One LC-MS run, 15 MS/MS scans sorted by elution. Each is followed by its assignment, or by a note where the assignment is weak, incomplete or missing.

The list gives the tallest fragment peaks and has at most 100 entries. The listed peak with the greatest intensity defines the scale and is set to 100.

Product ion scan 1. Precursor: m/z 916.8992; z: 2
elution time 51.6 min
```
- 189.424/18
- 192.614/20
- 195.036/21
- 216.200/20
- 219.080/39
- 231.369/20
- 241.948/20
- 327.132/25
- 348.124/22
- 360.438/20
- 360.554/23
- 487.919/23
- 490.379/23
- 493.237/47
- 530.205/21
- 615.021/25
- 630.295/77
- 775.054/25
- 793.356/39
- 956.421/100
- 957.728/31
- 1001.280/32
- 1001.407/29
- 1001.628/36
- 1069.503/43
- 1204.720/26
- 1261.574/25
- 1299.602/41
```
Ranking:
1. M[Oxidation]AEGQTEIYYHSGSSR with an M+1 precursor (prob. 0.99)
Mods: oxidation on M1
Calculated mass: 1830.7843 Da
Order not fixed by the main ion series: M1-A2, G4-Q5, T6-E7, S12-R16
Explained peaks: [(219.080, "b2+"), (327.132, "int YY"), (348.124, "b3+"), (493.237, "y5+"), (630.295, "y6+"), (793.356, "y7+"), (956.421, "y8+"), (1069.503, "y9+"), (1299.602, "y11+")]

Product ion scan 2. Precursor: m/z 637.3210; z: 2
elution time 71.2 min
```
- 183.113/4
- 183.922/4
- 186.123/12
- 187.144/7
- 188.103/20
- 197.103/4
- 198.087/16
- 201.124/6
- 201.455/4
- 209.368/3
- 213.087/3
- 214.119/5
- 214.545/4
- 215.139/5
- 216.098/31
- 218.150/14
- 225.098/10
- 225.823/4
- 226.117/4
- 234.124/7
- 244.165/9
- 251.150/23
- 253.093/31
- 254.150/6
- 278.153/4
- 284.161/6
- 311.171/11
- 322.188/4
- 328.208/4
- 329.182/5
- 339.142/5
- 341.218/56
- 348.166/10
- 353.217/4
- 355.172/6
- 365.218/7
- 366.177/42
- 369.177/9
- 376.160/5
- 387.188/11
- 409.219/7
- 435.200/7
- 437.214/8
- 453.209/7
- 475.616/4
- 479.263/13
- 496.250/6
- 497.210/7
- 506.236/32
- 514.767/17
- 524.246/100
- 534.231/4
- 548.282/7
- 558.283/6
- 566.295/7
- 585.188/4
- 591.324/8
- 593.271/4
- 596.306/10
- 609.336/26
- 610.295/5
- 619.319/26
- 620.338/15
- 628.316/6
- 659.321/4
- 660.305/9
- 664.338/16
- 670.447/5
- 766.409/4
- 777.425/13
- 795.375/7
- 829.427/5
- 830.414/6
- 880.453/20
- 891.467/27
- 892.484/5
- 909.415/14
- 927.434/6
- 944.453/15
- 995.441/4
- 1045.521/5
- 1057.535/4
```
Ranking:
1. GTSHNLGQNFAK (prob. 0.90)
Mods: none
Calculated mass: 1272.6211 Da
Precursor mass error: +5.0 ppm
Cleavage: one end was not made by the enzyme
Order not fixed by the main ion series: G1-T2, G7-Q8, A11-K12
Explained peaks: [(201.124, "y2-NH3+"), (218.150, "y2+"), (365.218, "y3+"), (479.263, "y4+"), (497.210, "b5+"), (514.767, "y9++"), (558.283, "y10++"), (593.271, "b6-NH3+"), (610.295, "b6+"), (628.316, "parent-H2O++"), (664.338, "y6+"), (777.425, "y7+"), (795.375, "b8+"), (891.467, "y8+"), (909.415, "b9+")]

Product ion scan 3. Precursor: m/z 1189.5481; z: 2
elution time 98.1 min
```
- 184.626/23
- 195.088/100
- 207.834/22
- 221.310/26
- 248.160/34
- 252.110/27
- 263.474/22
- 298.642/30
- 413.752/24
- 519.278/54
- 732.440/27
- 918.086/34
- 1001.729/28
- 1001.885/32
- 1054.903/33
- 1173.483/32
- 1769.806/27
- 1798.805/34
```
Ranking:
1. GHGTM[Oxidation]VTSEDAAAEGDTVIGDVTK with an M+1 precursor (prob. 0.60)
Explained peaks: [(195.088, "b2+"), (248.160, "y2+"), (252.110, "b3+"), (519.278, "y5+"), (1173.483, "b12+")]

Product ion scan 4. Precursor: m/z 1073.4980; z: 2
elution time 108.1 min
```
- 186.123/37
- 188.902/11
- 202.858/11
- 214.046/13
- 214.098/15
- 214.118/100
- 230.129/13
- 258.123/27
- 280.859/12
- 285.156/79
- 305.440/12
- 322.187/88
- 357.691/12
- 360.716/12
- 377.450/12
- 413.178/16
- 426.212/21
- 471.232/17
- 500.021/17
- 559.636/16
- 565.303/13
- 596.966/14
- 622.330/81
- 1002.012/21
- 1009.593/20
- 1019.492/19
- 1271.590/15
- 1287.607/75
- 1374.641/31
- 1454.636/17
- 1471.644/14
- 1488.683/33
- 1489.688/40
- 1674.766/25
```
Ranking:
1. NVAWWNSPNGPANDGKDFR with an M+1 precursor (prob. 0.99)
Mods: none
Calculated mass: 2143.9824 Da
Order not fixed by the main ion series: N1-V2, P8-G10, P11-D14, K16-D17, F18-R19
Explained peaks: [(186.123, "a2+"), (214.118, "b2+"), (230.129, "int AW-CO"), (258.123, "int AW"), (285.156, "b3+"), (322.187, "y2+"), (413.178, "int NSPN"), (471.232, "b4+"), (565.303, "y4+"), (622.330, "y5+"), (1019.492, "y9+"), (1287.607, "y12+"), (1374.641, "y13+"), (1471.644, "y14-NH3+"), (1488.683, "y14+"), (1489.688, "y14+ 13C"), (1674.766, "y15+")]

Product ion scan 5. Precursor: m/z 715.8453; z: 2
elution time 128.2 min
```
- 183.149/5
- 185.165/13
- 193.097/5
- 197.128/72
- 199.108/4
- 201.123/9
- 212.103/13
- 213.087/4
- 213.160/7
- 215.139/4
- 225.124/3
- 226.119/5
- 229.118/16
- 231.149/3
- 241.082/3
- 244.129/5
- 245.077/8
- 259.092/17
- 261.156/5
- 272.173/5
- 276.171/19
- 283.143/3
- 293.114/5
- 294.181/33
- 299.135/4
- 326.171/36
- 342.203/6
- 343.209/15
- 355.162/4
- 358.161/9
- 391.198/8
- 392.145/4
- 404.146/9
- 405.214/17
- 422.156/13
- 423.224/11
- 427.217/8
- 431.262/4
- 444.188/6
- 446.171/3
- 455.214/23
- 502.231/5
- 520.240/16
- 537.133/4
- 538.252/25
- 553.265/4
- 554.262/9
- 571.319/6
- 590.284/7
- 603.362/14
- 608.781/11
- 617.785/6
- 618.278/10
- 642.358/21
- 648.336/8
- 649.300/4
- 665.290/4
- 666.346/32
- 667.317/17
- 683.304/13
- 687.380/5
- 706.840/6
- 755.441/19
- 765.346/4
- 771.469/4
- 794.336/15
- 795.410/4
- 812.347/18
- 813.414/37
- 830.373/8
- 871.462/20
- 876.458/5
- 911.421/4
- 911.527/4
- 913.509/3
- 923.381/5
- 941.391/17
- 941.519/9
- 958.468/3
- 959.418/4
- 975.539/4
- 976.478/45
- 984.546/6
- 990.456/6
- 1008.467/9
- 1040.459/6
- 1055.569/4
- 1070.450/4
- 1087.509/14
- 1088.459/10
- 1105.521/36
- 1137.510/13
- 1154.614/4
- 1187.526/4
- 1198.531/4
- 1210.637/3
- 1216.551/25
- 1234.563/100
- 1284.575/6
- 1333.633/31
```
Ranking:
1. PVEEYFKDEFK (prob. 0.99)
Mods: none
Calculated mass: 1429.6765 Da
Precursor mass error: -0.3 ppm
Cleavage: one end was not made by the enzyme
Order not fixed by the main ion series: none
Explained peaks: [(197.128, "b2+"), (201.123, "int VE-CO"), (229.118, "int VE"), (241.082, "int EE-H2O"), (244.129, "int KD"), (245.077, "int DE"), (259.092, "int EE"), (276.171, "y2-H2O+"), (293.114, "int EY"), (294.181, "y2+"), (326.171, "b3+"), (358.161, "int VEE"), (391.198, "int FKD"), (392.145, "int DEF"), (404.146, "int EEY-H2O"), (405.214, "y3-H2O+"), (422.156, "int EEY"), (423.224, "y3+"), (427.217, "a4+"), (455.214, "b4+"), (520.240, "y4-H2O+"), (538.252, "y4+"), (553.265, "y8++"), (554.262, "int YFKD"), (590.284, "a5+"), (608.781, "y9-H2O++"), (617.785, "y9++"), (618.278, "b5+"), (648.336, "y5-H2O+"), (666.346, "y5+"), (667.317, "y10++"), (706.840, "parent-H2O++"), (765.346, "b6+"), (795.410, "y6-H2O+"), (813.414, "y6+"), (958.468, "y7-H2O+"), (976.478, "y7+"), (990.456, "b8-H2O+"), (1008.467, "b8+"), (1087.509, "y8-H2O+"), (1105.521, "y8+"), (1137.510, "b9+"), (1216.551, "y9-H2O+"), (1234.563, "y9+"), (1284.575, "b10+"), (1333.633, "y10+")]

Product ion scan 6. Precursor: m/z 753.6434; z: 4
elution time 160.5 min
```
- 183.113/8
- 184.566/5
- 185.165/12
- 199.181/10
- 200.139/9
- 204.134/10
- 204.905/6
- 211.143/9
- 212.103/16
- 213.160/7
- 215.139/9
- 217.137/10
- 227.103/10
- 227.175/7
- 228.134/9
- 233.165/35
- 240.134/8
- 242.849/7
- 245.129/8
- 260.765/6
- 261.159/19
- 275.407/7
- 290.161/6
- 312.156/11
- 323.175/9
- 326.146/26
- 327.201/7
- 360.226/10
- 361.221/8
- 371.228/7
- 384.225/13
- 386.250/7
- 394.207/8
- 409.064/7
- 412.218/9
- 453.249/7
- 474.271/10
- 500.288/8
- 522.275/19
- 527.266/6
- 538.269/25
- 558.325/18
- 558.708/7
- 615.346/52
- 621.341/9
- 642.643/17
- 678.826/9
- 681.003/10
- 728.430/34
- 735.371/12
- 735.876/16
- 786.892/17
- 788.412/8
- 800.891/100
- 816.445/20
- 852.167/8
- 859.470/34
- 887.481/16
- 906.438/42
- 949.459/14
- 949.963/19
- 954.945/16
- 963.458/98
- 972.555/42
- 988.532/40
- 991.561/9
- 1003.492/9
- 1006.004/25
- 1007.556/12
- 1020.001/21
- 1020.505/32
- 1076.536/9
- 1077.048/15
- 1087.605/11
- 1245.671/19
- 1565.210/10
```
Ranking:
1. RQNVSEELRDEIMPNNIIMIGPTGVGK with an M+1 precursor (prob. 0.90)
Mods: none
Calculated mass: 3009.5376 Da
Order not fixed by the main ion series: R1-E11, P14-N15, P22-T23, G24-V25, G26-K27
Explained peaks: [(199.181, "int II-CO"), (200.139, "int NI-CO"), (204.134, "y2+"), (212.103, "int PN"), (227.175, "int II"), (228.134, "int NI"), (326.146, "int PNN"), (360.226, "y4+"), (412.218, "int PTGVG"), (558.325, "y6+"), (615.346, "y7+"), (642.643, "b16+++"), (678.826, "b11++"), (728.430, "y8+"), (735.371, "b12++"), (735.876, "b12++ 13C"), (800.891, "b13++"), (859.470, "y9+"), (906.438, "b15++"), (954.945, "b16-NH3++"), (963.458, "b16++"), (972.555, "y10+"), (1020.001, "b17++"), (1020.505, "b17++ 13C"), (1076.536, "b18++")]

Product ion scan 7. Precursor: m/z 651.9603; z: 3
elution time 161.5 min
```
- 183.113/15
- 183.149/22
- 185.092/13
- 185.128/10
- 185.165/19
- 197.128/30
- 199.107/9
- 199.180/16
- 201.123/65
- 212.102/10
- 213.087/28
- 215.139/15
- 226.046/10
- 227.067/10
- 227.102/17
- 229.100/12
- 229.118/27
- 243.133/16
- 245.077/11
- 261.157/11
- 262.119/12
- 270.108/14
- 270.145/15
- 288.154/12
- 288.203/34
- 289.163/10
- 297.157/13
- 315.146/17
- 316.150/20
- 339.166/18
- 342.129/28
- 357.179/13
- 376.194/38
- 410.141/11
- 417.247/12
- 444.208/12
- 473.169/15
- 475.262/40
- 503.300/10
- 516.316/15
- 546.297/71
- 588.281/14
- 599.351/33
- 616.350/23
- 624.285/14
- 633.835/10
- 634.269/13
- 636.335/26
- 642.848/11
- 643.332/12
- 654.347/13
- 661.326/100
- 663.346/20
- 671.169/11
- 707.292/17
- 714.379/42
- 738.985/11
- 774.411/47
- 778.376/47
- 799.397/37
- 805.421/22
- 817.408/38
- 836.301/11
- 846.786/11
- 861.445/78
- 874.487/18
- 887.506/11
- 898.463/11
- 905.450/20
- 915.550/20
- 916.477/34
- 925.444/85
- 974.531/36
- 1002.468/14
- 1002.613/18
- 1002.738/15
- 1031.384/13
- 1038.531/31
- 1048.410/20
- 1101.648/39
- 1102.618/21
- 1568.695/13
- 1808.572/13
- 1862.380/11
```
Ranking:
1. WQFNMPDEMLDAVSNR with an M+1 precursor (prob. 0.99)
Mods: none
Calculated mass: 1951.8557 Da
Order not fixed by the main ion series: W1-Q2, F3-M5, P6-E8, N15-R16
Explained peaks: [(289.163, "y2+"), (315.146, "b2+"), (342.129, "int PDE"), (376.194, "y3+"), (444.208, "b3-H2O+"), (473.169, "int MPDE"), (475.262, "y4+"), (546.297, "y5+"), (661.326, "y6+"), (707.292, "b5+"), (774.411, "y7+"), (905.450, "y8+"), (1031.384, "b8-NH3+"), (1048.410, "b8+")]

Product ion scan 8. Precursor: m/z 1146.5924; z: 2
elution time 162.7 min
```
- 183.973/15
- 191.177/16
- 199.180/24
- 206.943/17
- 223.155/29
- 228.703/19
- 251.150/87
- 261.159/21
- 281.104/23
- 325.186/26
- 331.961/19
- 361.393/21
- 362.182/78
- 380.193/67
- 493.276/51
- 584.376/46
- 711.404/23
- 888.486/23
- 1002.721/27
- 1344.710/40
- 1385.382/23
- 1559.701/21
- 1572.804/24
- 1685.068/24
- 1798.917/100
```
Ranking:
1. HLELPELDDELVKEISQQR with an M+1 precursor (prob. 0.90)
Mods: none
Calculated mass: 2290.1805 Da
Order not fixed by the main ion series: H1-L2, P5-D8, D9-V12, K13-R19
Explained peaks: [(223.155, "a2+"), (251.150, "b2+"), (362.182, "b3-H2O+"), (380.193, "b3+"), (493.276, "b4+"), (888.486, "y7+"), (1344.710, "y11+"), (1798.917, "y15+")]

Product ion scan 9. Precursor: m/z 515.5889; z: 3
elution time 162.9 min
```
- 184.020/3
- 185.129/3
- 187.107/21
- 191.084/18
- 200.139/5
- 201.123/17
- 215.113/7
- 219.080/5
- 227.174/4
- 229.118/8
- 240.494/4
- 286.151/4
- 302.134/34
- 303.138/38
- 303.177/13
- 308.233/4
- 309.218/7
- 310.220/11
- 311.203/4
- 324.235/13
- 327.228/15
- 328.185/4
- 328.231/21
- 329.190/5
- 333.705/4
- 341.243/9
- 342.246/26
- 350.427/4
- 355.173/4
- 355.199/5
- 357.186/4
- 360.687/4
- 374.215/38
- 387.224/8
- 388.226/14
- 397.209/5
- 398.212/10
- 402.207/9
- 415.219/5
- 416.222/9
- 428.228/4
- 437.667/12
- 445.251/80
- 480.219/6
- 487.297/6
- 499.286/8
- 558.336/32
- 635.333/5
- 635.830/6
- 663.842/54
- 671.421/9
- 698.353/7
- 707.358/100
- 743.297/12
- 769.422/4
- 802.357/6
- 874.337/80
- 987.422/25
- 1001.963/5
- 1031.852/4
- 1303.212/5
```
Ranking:
1. MSGGGVFTDILAAAGR with a sodium ion in place of a proton (+21.982 Da) (unlocalised) (prob. 0.90)
Explained peaks: [(185.129, "int LA"), (191.084, "a2+"), (215.113, "y2-NH3+"), (219.080, "b2+"), (227.174, "int IL"), (286.151, "y3-NH3+"), (303.177, "y3+"), (357.186, "y4-NH3+"), (374.215, "y4+"), (428.228, "y5-NH3+"), (445.251, "y5+"), (558.336, "y6+"), (635.333, "y13++"), (635.830, "y13++ 13C"), (663.842, "y14++"), (671.421, "y7+"), (698.353, "y15-H2O++"), (707.358, "y15++"), (874.337, "b9+"), (987.422, "b10+")]

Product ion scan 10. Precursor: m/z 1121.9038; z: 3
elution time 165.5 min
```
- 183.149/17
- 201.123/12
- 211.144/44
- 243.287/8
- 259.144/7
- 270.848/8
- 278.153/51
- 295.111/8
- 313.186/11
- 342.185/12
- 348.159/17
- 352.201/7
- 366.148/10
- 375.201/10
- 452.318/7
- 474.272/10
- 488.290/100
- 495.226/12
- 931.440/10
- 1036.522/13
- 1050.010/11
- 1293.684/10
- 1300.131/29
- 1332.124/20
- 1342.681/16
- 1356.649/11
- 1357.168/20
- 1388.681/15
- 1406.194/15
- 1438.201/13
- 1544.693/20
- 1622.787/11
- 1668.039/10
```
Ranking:
1. TVM[Oxidation]FAIDHGYFQGPTTGLERPDVNIVPLMK with an M+1 precursor (prob. 0.90)
Mods: oxidation on M3
Calculated mass: 3361.6839 Da
Order not fixed by the main ion series: T1-V2, A5-I6, D7-H8, G9-N24, P27-L28, M29-K30
Explained peaks: [(183.149, "int PL-CO"), (201.123, "b2+"), (211.144, "int PL"), (278.153, "y2+"), (295.111, "int M[Oxidation]F"), (342.185, "int PLM"), (348.159, "b3+"), (366.148, "int M[Oxidation]FA"), (488.290, "y4+"), (495.226, "b4+"), (931.440, "b8+"), (1332.124, "b24++"), (1342.681, "y24++"), (1388.681, "b25++"), (1438.201, "b26++"), (1622.787, "y29-NH3++")]

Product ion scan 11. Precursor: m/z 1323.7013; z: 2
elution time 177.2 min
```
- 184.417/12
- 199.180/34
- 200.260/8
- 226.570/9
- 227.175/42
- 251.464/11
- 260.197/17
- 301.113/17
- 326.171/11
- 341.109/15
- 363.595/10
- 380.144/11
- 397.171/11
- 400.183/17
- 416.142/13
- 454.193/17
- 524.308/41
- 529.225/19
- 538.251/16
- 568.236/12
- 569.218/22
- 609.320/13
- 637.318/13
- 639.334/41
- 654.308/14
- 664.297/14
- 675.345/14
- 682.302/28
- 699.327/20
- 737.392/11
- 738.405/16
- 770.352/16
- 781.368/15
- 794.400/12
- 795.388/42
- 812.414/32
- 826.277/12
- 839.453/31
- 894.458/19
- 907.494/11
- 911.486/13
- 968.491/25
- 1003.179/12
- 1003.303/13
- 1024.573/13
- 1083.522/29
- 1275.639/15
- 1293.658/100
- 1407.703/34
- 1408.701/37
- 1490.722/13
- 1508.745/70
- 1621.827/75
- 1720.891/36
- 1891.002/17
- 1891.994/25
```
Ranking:
1. IILDGNEGLVITNPLDETVDTYLK with an M+1 precursor (prob. 0.99)
Mods: none
Calculated mass: 2644.3847 Da
Order not fixed by the main ion series: L3-E7, P14-L15, T21-Y22, L23-K24
Explained peaks: [(199.180, "a2+"), (227.175, "b2+"), (260.197, "y2+"), (301.113, "int GNE"), (326.171, "int PLD"), (380.144, "int DTY"), (400.183, "int LDGN"), (416.142, "int DGNE"), (524.308, "y4+"), (609.320, "b6-NH3+"), (639.334, "y5+"), (738.405, "y6+"), (794.400, "b8-H2O+"), (795.388, "b8-NH3+"), (812.414, "b8+"), (839.453, "y7+"), (907.494, "b9-H2O+"), (968.491, "y8+"), (1024.573, "b10+"), (1083.522, "y9+"), (1275.639, "y11-H2O+"), (1293.658, "y11+"), (1407.703, "y12+"), (1408.701, "y12+ 13C"), (1490.722, "y13-H2O+"), (1508.745, "y13+"), (1621.827, "y14+"), (1720.891, "y15+"), (1891.002, "y17+"), (1891.994, "y17+ 13C")]

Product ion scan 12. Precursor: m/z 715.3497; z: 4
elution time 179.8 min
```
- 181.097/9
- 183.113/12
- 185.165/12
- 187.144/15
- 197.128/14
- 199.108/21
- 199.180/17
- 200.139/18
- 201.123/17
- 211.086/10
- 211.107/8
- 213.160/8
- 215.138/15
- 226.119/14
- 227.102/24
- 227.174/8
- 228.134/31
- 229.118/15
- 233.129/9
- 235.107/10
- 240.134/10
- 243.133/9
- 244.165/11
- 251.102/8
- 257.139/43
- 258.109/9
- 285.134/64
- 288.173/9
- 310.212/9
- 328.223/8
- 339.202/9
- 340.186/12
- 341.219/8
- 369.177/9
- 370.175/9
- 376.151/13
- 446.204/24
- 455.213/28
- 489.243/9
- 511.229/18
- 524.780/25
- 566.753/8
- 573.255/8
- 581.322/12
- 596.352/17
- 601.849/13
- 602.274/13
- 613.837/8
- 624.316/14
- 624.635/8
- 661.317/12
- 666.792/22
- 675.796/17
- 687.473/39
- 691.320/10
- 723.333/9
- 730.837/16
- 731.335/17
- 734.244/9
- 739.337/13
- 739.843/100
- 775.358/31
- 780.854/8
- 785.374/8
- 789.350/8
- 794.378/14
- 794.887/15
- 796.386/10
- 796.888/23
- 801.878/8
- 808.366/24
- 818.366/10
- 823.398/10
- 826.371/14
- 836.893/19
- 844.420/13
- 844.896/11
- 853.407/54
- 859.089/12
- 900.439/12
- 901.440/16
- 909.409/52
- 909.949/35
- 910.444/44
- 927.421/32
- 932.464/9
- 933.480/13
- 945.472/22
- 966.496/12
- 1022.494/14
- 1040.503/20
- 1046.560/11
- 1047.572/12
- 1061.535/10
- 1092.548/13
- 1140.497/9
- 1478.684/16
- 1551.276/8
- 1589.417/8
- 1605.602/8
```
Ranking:
1. HFPELDSTILNLPGAIDLVNENAAEK + a calcium ion in place of two protons (+37.947 Da) (site open) (prob. 0.90)
Explained peaks: [(185.165, "int LV-CO"), (187.144, "int TI-CO"), (197.128, "int TI-H2O"), (199.108, "int PE-CO"), (199.180, "int IL-CO"), (200.139, "int LN-CO"), (201.123, "int LD-CO"), (213.160, "int LV"), (215.138, "int TI"), (226.119, "int PGA"), (227.102, "int PE"), (227.174, "int IL"), (228.134, "int LN"), (229.118, "int LD"), (243.133, "int EL"), (257.139, "a2+"), (285.134, "b2+"), (310.212, "int TIL-H2O"), (328.223, "int TIL"), (339.202, "int LPGA"), (340.186, "int PEL"), (341.219, "int ILN"), (370.175, "b6++"), (455.213, "b8-H2O++"), (511.229, "b4+"), (624.316, "b5+"), (661.317, "y6+"), (691.320, "y13++"), (730.837, "y14-H2O++"), (731.335, "y14-NH3++"), (739.337, "b6+"), (739.843, "y14++"), (775.358, "y7+"), (796.386, "y15++"), (808.366, "b7-H2O+"), (826.371, "b7+"), (844.896, "y16-NH3++"), (853.407, "y16++"), (901.440, "y17-NH3++"), (909.409, "b8-H2O+"), (909.949, "y17++"), (910.444, "y17++ 13C"), (927.421, "b8+"), (966.496, "y18++"), (1022.494, "b9-H2O+"), (1040.503, "b9+"), (1140.497, "y10+"), (1478.684, "y14+")]

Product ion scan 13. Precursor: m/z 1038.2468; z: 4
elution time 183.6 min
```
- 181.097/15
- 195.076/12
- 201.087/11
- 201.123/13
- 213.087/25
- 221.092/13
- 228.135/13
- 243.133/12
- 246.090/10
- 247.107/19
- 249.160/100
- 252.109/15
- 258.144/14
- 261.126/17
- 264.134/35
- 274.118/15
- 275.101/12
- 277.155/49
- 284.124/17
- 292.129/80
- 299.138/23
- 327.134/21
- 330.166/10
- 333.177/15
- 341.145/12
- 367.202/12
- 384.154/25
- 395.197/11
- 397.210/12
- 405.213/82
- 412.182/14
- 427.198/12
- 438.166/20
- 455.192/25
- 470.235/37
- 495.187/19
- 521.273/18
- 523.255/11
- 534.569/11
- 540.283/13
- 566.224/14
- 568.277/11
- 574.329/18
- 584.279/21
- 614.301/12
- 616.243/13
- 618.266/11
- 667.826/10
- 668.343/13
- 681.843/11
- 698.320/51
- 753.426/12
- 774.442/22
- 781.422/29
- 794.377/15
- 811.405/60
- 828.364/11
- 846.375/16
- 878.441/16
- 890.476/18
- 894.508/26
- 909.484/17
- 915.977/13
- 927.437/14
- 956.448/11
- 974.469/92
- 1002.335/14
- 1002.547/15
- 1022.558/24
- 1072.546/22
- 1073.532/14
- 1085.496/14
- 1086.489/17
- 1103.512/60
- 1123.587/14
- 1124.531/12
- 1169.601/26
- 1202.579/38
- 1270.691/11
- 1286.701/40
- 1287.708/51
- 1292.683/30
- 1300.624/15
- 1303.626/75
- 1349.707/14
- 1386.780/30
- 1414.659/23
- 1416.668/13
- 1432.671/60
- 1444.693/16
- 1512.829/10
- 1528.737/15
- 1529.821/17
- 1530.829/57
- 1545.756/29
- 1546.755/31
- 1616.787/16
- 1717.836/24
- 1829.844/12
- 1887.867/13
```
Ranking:
1. LYQYYGAPDADRIIIM[Oxidation]MGSGAETALETVEYLNNHGEK with an M+1 precursor (prob. 0.45)
2. LYQYYGAPDADRIIIMM[Oxidation]GSGAETALETVEYLNNHGEK with an M+1 precursor (prob. 0.45)
These differ only in where the modification sits.
Explained peaks (first sequence): [(201.087, "int AE"), (201.123, "int TV"), (213.087, "int PD"), (221.092, "int YG"), (228.135, "int LN"), (243.133, "int LE"), (249.160, "a2+"), (252.109, "int NH"), (258.144, "y2-H2O+"), (261.126, "int IM[Oxidation]"), (264.134, "int YQ-CO"), (277.155, "b2+"), (284.124, "int APD"), (292.129, "int YQ"), (299.138, "int YY-CO"), (327.134, "int YY"), (330.166, "int ETV"), (333.177, "y3+"), (341.145, "int GAPD"), (384.154, "int YYG"), (405.213, "b3+"), (455.192, "int YQY"), (470.235, "y4+"), (540.283, "a4+"), (568.277, "b4+"), (584.279, "y5+"), (698.320, "y6+"), (794.377, "y7-NH3+"), (811.405, "y7+"), (956.448, "b8+"), (974.469, "y8+"), (1085.496, "y9-H2O+"), (1086.489, "y9-NH3+"), (1103.512, "y9+"), (1202.579, "y10+"), (1303.626, "y11+"), (1414.659, "y12-H2O+"), (1432.671, "y12+"), (1528.737, "y13-NH3+"), (1545.756, "y13+"), (1546.755, "y13+ 13C"), (1616.787, "y14+"), (1717.836, "y15+"), (1829.844, "y16-NH3+")]

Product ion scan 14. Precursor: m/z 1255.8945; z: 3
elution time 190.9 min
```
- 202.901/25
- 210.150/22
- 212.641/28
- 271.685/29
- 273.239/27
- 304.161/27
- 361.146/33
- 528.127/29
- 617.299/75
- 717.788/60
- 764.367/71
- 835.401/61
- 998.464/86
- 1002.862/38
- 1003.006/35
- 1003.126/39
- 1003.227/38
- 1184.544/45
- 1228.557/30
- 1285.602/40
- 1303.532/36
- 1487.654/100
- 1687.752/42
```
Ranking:
1. NFM[Oxidation]GYTENTTQMMLALGASSISDTWYAFAQNER with an M+1 precursor (prob. 0.45)
2. NFMGYTENTTQM[Oxidation]MLALGASSISDTWYAFAQNER with an M+1 precursor (prob. 0.40)
3. NFMGYTENTTQMM[Oxidation]LALGASSISDTWYAFAQNER with an M+1 precursor (prob. 0.05)
These differ only in where the modification sits.
Explained peaks (first sequence): [(304.161, "y2+"), (617.299, "y5+"), (764.367, "y6+"), (835.401, "y7+"), (998.464, "y8+"), (1184.544, "y9+"), (1285.602, "y10+"), (1303.532, "b11+"), (1487.654, "y12+"), (1687.752, "y14+")]

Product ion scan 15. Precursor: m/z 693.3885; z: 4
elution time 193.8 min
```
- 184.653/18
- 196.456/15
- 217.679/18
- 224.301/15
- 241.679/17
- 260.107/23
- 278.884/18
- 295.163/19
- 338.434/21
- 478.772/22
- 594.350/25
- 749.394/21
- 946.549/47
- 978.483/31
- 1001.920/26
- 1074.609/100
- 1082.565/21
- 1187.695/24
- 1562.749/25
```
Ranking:
1. MQQGIHTISFVGLGLIGASLMQALKR with an M+1 precursor (prob. 0.60)
Explained peaks: [(260.107, "b2+"), (594.350, "y11++"), (946.549, "y8+"), (978.483, "b9-H2O+"), (1074.609, "y10+"), (1187.695, "y11+")]

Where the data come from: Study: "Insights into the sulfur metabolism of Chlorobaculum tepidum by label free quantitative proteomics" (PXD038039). The specimen is from Chlorobaculum tepidum TLS. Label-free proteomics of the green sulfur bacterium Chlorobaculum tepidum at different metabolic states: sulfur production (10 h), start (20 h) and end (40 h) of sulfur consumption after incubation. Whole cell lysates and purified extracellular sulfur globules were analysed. Sample conditions: material: whole cell lysate; time: 20 hours post incubation. Protease for the digest: trypsin. Fragmented using HCD.